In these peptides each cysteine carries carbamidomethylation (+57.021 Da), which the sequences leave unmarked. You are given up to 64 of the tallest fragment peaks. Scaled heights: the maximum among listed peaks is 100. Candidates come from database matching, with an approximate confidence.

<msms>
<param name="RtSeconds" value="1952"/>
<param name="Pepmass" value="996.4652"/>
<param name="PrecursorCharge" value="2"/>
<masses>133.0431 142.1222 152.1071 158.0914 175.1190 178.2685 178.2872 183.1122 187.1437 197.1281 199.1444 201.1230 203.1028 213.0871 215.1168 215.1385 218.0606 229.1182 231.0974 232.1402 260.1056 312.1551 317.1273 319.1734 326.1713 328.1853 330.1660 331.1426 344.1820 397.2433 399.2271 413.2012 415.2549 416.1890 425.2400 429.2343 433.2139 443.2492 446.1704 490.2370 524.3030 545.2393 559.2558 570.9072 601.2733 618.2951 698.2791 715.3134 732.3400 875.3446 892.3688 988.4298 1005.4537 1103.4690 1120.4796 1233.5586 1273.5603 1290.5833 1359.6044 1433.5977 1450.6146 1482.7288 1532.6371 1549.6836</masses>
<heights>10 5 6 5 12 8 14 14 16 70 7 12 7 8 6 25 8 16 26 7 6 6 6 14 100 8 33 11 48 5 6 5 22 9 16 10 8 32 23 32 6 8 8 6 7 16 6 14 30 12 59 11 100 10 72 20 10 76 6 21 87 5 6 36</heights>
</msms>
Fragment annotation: 175.12 -> y1+, 232.14 -> y2+, 319.17 -> y3+, 433.21 -> y4+, 490.24 -> y5+, 618.30 -> y6+, 732.34 -> y7+, 892.37 -> y8+, 1005.45 -> y9+, 1120.48 -> y10+, 1233.56 -> y11+, 1290.58 -> y12+, 1450.61 -> y13+, 1549.68 -> y14+, 215.14 -> b2+, 344.18 -> b3+, 443.25 -> b4+, 158.09 -> y1-NH3+, 215.12 -> y2-NH3+, 416.19 -> y4-NH3+, 601.27 -> y6-NH3+, 715.31 -> y7-NH3+, 875.34 -> y8-NH3+, 988.43 -> y9-NH3+, 1273.56 -> y12-NH3+, 1433.60 -> y13-NH3+, 197.13 -> b2-H2O+, 326.17 -> b3-H2O+, 425.24 -> b4-H2O+, 524.30 -> b5-H2O+, 187.14 -> a2+, 415.25 -> a4+, 199.14 -> internal VV, 201.12 -> internal EV-CO, 203.10 -> internal TE-CO, 213.09 -> internal TE-H2O, 218.06 -> internal CG, 229.12 -> internal EV, 231.10 -> internal TE, 260.11 -> internal VC, 312.16 -> internal TEV-H2O, 317.13 -> internal VCG, 328.19 -> internal EVV, 330.17 -> internal TEV, 331.14 -> internal CGL, 429.23 -> internal TEVV, 446.17 -> internal CGLD, 133.04 -> imm(C(cam))
Sequence: LTEVVCGLDLCNQGNSGR
ID confidence: very high
Formula: C79H134N26O30S2
Monoisotopic mass: 1990.9201 Da
Matched intensity: 91%
Bond coverage: 16 of 17
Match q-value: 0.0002
Protein's organism: Homo sapiens
Specificity: one end was not made by the enzyme
Residues whose order the peaks leave open: L1-T2

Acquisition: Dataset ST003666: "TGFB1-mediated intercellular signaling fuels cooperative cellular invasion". Organism(s): Homo sapiens. Proteins were digested with trypsin. Tandem mass spectra were obtained on Thermo Orbitrap Fusion Lumos Tribrid by means of HCD fragmentation.